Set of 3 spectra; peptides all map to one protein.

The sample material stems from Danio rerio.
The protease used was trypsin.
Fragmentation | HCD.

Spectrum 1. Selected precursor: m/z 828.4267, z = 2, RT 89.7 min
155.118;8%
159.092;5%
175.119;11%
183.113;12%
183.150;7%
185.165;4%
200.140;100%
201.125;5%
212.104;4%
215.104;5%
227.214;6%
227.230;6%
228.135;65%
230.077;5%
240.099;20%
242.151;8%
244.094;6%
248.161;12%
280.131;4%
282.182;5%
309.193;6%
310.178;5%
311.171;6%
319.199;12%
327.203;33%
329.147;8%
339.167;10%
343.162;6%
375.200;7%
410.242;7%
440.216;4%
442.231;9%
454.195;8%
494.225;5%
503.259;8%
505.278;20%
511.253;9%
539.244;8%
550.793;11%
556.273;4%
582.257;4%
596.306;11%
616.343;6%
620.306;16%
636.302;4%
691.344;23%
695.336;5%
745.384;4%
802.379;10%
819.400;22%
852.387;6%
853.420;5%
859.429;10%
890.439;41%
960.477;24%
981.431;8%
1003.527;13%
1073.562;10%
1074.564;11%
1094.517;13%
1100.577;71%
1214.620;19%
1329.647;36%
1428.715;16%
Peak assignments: 248.161 = y2 +TK, 319.199 = y3 +A, 505.278 = y4 +W, 620.306 = y5 +D, 691.344 = y6 +A, 819.400 = y7 +Q, 890.439 = y8 +A, 1003.527 = y9 +L, 1100.577 = y10 +P, 550.793 = y10(2+), 1214.620 = y11 +N, 1329.647 = y12 +N[Deamidated], 1428.715 = y13 +V, 228.135 = b2 +NL, 327.203 = b3 +V, 442.231 = b4 +N[Deamidated], 556.273 = b5 +N, 802.379 = y7-17, 309.193 = b3-18, 310.178 = b3-17, 539.244 = b5-17, 636.302 = b6-17, 200.140 = a2, 212.104 = internal NP, 215.104 = internal VN[Deamidated], 230.077 = internal N[Deamidated]N, 282.182 = internal PLA, 329.147 = internal VN[Deamidated]N, 410.242 = internal PLAQ, 440.216 = internal N[Deamidated]NPL, 596.306 = internal PLAQAD, 159.092 = imm W
Rank 1: NLVN[Deamidated]NPLAQADWATK
Match confidence: near certain

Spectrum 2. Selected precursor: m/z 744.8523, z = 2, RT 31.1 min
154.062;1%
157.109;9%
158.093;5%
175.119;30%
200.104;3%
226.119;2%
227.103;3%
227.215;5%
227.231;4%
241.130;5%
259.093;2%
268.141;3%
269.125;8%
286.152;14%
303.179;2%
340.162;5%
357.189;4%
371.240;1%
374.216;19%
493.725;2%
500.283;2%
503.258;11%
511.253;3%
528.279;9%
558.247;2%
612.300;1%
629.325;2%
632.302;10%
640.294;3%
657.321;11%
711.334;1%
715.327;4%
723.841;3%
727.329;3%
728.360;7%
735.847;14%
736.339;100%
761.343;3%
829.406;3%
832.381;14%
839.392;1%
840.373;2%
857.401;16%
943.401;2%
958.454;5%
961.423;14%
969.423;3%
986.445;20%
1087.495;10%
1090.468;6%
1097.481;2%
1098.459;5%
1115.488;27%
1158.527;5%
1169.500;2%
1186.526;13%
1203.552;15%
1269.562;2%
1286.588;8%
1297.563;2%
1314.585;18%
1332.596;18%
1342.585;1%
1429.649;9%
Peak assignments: 175.119 = y1 +R, 303.179 = y2 +Q, 374.216 = y3 +A, 503.258 = y4 +E, 632.302 = y5 +E, 761.343 = y6 +E, 832.381 = y7 +A, 961.423 = y8 +E, 1090.468 = y9 +E, 1203.552 = y10 +L, 1332.596 = y11 +Q[Deamidated], 286.152 = b2 +RQ[Deamidated], 528.279 = b4 +LE, 657.321 = b5 +E, 728.360 = b6 +A, 857.401 = b7 +E, 986.445 = b8 +E, 493.725 = b8(2+), 1115.488 = b9 +E, 558.247 = b9(2+), 1186.526 = b10 +A, 1314.585 = b11 +Q, 157.109 = y1-18, 158.093 = y1-17, 357.189 = y3-17, 268.141 = b2-18, 269.125 = b2-17, 511.253 = b4-17, 640.294 = b5-17, 711.334 = b6-17, 839.392 = b7-18, 840.373 = b7-17, 969.423 = b8-17, 1097.481 = b9-18, 1098.459 = b9-17, 1169.500 = b10-17, 1297.563 = b11-17, 371.240 = a3, 500.283 = a4, 629.325 = a5, 829.406 = a7, 958.454 = a8, 1087.495 = a9, 1158.527 = a10, 1286.588 = a11, 735.847 = p-18(2+), 736.339 = p-17(2+), 200.104 = internal AQ, 259.093 = internal EE
Rank 1: RQ[Deamidated]LEEAEEEAQR
Match confidence: near certain

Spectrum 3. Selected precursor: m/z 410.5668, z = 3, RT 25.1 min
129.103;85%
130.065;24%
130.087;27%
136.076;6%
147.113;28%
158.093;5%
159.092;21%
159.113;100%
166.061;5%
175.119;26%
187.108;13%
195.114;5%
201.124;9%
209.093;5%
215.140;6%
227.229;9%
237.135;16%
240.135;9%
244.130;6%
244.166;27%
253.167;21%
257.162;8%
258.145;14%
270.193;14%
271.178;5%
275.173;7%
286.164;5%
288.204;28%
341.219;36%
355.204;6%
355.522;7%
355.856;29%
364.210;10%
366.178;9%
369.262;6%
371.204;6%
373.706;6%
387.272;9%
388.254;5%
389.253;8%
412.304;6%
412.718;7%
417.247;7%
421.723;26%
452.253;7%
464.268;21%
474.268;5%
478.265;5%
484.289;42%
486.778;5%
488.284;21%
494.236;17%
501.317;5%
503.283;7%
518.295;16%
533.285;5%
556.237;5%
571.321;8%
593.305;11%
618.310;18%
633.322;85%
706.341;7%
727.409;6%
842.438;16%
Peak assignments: 147.113 = y1 +K, 275.173 = y2 +Q, 388.254 = y3 +I, 503.283 = y4 +D, 618.310 = y5 +D, 373.706 = y6(2+) +K, 270.193 = b2 +IR, 369.262 = b3 +V, 484.289 = b4 +N[Deamidated], 727.409 = b6 +KD, 364.210 = b6(2+), 842.438 = b7 +D, 421.723 = b7(2+), 478.265 = b8(2+) +I, 129.103 = y1-18, 130.087 = y1-17, 257.162 = y2-18, 258.145 = y2-17, 253.167 = b2-17, 355.204 = b6-18(2+), 412.718 = b7-18(2+), 533.285 = b9-18(2+), 371.204 = internal RVN[Deamidated]
Rank 1: IRVN[Deamidated]KDDIQK
Match confidence: near certain

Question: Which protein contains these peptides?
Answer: Myosin-9 isoform X1 (myh9b, A0AC58J082).